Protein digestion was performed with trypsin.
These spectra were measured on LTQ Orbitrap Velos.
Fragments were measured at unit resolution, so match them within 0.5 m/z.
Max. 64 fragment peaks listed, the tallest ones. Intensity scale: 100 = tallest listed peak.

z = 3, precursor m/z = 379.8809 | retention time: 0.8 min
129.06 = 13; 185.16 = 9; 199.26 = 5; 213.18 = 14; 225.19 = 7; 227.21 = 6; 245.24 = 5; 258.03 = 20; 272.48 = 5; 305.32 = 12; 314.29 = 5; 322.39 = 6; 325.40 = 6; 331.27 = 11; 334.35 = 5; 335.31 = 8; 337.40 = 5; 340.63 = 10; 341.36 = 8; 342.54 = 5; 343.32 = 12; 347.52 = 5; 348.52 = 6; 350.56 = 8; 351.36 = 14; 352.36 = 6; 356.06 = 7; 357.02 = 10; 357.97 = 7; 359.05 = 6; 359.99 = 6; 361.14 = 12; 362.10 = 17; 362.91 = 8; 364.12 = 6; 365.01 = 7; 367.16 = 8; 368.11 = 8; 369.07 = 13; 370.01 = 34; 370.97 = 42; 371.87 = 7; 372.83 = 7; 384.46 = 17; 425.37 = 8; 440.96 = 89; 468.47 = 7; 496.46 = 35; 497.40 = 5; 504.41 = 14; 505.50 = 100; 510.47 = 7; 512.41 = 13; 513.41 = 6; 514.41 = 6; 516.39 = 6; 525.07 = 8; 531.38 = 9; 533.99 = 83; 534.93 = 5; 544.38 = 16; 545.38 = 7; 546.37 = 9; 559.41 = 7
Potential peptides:
  AGEISALAHIR - secure, 99%
Chemical formula: C49H84N16O15
Intensity explained: 53%
Cleavages seen: 8 of 10
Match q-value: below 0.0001
Neutral mass: 1136.621 Da
Residues whose order the peaks leave open: H9-R11
Peak annotations:
mz,ion
425.37,y3
213.18,y3^2+
496.46,y4
305.32,y5^2+
340.63,y6^2+
384.46,y7^2+
440.96,y8^2+
505.50,y9^2+
533.99,y10^2+
129.06,b2
258.03,b3
370.97,b4
357.02,b8^2+
371.87,b4 M+1
497.40,y4 M+1